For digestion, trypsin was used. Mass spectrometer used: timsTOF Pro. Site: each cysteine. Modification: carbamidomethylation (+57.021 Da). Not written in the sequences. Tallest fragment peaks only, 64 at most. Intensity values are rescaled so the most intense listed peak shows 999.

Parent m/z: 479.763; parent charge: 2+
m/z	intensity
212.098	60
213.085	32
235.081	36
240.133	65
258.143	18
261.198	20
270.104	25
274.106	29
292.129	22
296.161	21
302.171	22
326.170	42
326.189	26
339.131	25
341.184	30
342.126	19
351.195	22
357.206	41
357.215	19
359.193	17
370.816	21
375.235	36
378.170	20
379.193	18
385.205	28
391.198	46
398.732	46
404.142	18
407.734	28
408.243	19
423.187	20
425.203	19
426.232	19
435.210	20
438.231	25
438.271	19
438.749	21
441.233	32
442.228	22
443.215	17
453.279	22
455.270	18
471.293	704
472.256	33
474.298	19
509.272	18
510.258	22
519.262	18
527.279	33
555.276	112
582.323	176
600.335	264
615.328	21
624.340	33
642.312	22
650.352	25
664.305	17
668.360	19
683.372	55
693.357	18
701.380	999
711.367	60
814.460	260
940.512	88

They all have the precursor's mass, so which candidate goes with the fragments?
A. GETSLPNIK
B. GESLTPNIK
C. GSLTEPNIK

It's C: GSLTEPNIK.

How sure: firm, 98%
Assigned peaks:
- y4, 471.293
- y5, 600.335
- y6, 701.380
- y6^2, 351.195
- y7, 814.460
- y7^2, 407.734
- b3, 258.143
- b4, 359.193
- y3-17, 357.215
- y4-18, 453.279
- y5-18, 582.323
- y6-18, 683.372
- y7-18^2, 398.732
- b3-18, 240.133
- b4-18, 341.184
- internal SLT, 302.171
- internal LTEP, 441.233